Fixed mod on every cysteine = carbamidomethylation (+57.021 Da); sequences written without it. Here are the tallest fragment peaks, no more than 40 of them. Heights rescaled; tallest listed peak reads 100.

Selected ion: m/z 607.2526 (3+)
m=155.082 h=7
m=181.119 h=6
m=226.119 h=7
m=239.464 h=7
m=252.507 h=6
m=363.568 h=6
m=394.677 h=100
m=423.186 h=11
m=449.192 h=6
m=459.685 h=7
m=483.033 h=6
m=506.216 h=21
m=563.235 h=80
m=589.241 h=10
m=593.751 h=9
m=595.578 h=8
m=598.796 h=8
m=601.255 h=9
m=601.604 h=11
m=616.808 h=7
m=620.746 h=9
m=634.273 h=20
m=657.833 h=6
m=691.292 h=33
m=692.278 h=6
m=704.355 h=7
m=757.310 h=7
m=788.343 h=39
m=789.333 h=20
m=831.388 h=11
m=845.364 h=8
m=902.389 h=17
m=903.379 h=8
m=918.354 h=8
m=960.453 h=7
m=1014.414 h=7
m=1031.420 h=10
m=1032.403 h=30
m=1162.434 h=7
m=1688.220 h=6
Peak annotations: 449.192: y4 | 506.216: y5 | 563.235: y6 | 634.273: y7 | 691.292: y8 | 788.343: y9 | 394.677: y9++ | 845.364: y10 | 423.186: y10++ | 902.389: y11 | 1031.420: y12 | 589.241: b5 | 918.354: b8 | 459.685: b8++ | 1032.403: b10 | 757.310: y17-H2O++ | 620.746: b13-NH3++ | 601.255: p-H2O+++ | 155.082: GP internal | 226.119: PGA internal
Possible identities:
* CKADNAEEGGPGAGGGGCR (very strong)
Elemental formula: C68H110N26O29S2
Error: -0.8 ppm
Matched intensity: 73%

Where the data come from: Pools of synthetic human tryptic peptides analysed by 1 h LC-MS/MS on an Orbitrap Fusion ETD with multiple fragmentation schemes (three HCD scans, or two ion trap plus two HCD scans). The sample: run type: standard. Frag. method: HCD. The peptides are synthetic standards.